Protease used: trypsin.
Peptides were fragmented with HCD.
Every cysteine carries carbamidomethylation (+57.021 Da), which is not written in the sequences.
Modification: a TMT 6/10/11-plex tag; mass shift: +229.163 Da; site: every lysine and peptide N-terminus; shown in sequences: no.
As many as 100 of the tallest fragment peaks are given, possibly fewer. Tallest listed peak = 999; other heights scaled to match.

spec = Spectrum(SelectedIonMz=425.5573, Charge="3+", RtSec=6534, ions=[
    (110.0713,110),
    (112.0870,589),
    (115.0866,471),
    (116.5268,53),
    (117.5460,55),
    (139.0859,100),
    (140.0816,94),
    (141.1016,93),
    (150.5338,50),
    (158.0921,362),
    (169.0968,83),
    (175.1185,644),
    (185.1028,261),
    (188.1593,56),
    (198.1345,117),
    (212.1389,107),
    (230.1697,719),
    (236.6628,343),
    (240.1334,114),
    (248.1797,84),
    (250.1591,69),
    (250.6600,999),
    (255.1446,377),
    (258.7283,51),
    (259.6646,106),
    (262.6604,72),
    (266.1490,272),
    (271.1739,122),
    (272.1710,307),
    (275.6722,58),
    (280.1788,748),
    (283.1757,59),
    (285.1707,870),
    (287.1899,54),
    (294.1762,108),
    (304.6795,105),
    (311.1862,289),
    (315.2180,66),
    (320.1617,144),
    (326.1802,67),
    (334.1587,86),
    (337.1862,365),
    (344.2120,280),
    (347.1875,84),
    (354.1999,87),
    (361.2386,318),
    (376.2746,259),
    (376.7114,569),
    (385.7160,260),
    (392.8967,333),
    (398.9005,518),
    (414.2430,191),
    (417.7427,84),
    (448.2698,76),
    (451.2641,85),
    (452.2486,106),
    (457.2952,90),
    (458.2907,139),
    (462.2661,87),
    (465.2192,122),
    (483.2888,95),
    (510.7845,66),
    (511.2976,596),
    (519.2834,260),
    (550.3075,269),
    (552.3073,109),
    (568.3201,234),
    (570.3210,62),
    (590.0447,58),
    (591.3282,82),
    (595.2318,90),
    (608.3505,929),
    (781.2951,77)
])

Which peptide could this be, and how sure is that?
- GGRS[Phospho]PPAAPR, almost certain

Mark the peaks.
175.1185 = y1 | 272.1710 = y2 | 414.2430 = y4 | 511.2976 = y5 | 608.3505 = y6 | 304.6795 = y6²⁺ | 287.1899 = b1 | 344.2120 = b2 | 250.6600 = b3²⁺ | 334.1587 = b4²⁺ | 158.0921 = y1-NH3 | 255.1446 = y2-NH3 | 326.1802 = y3-NH3 | 591.3282 = y6-NH3 | 483.2888 = b3-NH3 | 285.1707 = b4-H3PO4²⁺ | 417.7427 = b7-H3PO4²⁺ | 392.8967 = parent-H3PO4³⁺ | 240.1334 = internal PAA | 266.1490 = internal PPA | 337.1862 = internal PPAA | 112.0870 = R-NH3 immonium | 230.1697 = whole tag

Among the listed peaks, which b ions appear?
b1, b2, b3 and b4.

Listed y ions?
y1, y2, y4, y5 and y6.